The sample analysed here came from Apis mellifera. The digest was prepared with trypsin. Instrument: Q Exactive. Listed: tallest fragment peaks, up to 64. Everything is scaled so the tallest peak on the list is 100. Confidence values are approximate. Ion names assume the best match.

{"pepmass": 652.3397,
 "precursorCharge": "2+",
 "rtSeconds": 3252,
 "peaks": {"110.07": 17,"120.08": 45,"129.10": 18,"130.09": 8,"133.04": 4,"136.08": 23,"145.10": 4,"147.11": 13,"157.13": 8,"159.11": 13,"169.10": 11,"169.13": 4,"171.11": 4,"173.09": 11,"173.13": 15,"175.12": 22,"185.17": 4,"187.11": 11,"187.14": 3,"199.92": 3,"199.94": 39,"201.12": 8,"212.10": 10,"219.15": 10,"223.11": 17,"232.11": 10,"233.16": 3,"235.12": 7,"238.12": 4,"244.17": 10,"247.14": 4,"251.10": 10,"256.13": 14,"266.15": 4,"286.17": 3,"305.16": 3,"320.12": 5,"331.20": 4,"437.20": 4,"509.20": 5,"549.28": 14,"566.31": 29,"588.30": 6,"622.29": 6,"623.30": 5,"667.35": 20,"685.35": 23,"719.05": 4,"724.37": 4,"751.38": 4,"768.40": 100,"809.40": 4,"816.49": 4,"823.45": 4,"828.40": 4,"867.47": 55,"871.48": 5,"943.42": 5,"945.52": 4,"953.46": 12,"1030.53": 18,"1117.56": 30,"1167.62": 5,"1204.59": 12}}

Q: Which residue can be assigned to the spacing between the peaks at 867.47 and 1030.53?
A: The difference is 163.06, which corresponds to tyrosine (Y), residue mass 163.06.

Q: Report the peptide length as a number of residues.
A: 11 residues long.

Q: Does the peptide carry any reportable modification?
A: Modifications to report: none.

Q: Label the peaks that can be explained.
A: 120.08 -> immonium F | 136.08 -> immonium Y | 159.11 -> a2 | 169.10 -> b2-H2O | 173.13 -> int(VT-CO) | 175.12 -> y1 | 187.11 -> b2 | 201.12 -> int(VT) | 223.11 -> int(SY-CO) | 251.10 -> int(SY) | 256.13 -> b3-H2O | 305.16 -> y2-NH3 | 437.20 -> b4 | 549.28 -> y4-NH3 | 566.31 -> y4 | 667.35 -> y5 | 751.38 -> y6-NH3 | 768.40 -> y6 | 867.47 -> y7 | 1030.53 -> y8 | 1117.56 -> y9 | 1204.59 -> y10

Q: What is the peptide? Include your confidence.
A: VSSYVTTPFFR (confidence 0.99)

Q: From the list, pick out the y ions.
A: y1, y4, y5, y6, y7, y8, y9 and y10.

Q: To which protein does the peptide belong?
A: non-specific serine/threonine protein kinase (LOC409821, A0A7M7KXL5), residues 7325 to 7335.

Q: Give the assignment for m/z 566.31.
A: The ion observed at m/z 566.31 is y4. It represents the last 4 residues (PFFR), charge 1+.